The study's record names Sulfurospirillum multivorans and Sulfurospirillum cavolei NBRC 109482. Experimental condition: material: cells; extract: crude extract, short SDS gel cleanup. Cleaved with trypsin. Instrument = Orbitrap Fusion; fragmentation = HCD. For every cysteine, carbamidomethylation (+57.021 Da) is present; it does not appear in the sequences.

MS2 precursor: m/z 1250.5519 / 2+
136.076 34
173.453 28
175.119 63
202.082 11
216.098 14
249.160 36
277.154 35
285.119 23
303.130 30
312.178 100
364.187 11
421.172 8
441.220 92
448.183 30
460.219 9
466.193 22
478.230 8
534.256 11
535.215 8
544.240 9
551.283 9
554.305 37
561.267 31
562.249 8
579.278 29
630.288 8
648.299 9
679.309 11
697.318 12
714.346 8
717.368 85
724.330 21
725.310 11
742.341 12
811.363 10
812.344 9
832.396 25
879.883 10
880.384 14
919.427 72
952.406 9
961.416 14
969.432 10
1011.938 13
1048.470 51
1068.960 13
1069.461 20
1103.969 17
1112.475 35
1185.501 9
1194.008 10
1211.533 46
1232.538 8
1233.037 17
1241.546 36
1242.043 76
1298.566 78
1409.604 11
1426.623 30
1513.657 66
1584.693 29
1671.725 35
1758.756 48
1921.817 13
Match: LYSNTYSSASQSYESDYIEHR (confidence 0.99)
PTMs: none; Cleavages seen: 20 of 20; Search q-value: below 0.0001; Taxon: Sulfurospirillum multivorans; Order not fixed by the main ion series: none
Peak identities:
m/z 136.076: Imm-Y
m/z 175.119: y1
m/z 202.082: int SN
m/z 216.098: int NT
m/z 249.160: a2
m/z 277.154: b2
m/z 285.119: int SNT-H2O
m/z 303.130: int SNT
m/z 312.178: y2
m/z 364.187: b3
m/z 441.220: y3
m/z 460.219: b4-H2O
m/z 466.193: int YSNT
m/z 478.230: b4
m/z 551.283: a5
m/z 554.305: y4
m/z 561.267: b5-H2O
m/z 562.249: b5-NH3
m/z 579.278: b5
m/z 714.346: a6
m/z 717.368: y5
m/z 724.330: b6-H2O
m/z 725.310: b6-NH3
m/z 742.341: b6
m/z 811.363: b7-H2O
m/z 812.344: b7-NH3
m/z 832.396: y6
m/z 879.883: y15²⁺
m/z 880.384: y15²⁺ M+1
m/z 919.427: y7
m/z 952.406: y16-H2O²⁺
m/z 961.416: y16²⁺
m/z 969.432: b9-H2O
m/z 1011.938: y17²⁺
m/z 1048.470: y8
m/z 1068.960: y18²⁺
m/z 1069.461: y18²⁺ M+1
m/z 1103.969: y19-NH3²⁺
m/z 1112.475: y19²⁺
m/z 1185.501: b11-NH3
m/z 1194.008: y20²⁺
m/z 1211.533: y9
m/z 1241.546: p-H2O²⁺
m/z 1242.043: p-NH3²⁺
m/z 1298.566: y10
m/z 1409.604: y11-NH3
m/z 1426.623: y11
m/z 1513.657: y12
m/z 1584.693: y13
m/z 1671.725: y14
m/z 1758.756: y15
m/z 1921.817: y16